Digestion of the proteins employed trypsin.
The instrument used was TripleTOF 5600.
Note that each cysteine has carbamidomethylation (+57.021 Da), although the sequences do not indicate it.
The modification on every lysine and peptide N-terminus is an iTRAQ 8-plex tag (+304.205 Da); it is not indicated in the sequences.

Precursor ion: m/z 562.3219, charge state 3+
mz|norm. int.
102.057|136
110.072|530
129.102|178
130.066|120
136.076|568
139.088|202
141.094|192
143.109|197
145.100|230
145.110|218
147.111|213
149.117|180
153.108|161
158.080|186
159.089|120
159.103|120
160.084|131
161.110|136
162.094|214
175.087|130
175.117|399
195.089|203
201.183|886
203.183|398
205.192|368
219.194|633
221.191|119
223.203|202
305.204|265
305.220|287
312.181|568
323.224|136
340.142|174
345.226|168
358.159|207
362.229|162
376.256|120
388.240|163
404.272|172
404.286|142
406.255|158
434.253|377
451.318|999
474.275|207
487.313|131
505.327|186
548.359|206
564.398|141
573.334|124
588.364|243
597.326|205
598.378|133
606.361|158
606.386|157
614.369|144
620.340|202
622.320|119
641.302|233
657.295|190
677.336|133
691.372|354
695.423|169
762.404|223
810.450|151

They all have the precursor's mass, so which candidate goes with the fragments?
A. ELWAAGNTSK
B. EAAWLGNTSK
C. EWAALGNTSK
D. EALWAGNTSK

The answer is C, EWAALGNTSK. Matched b and y ions by option: 3 for A, 4 for B, 6 for C and 3 for D.

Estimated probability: 98%
Annotated peaks: 451.318: y1 | 434.253: b1 | 691.372: b3 | 762.404: b4 | 620.340: b2 | 406.255: a1 | 810.450: y5 | 159.089: immonium W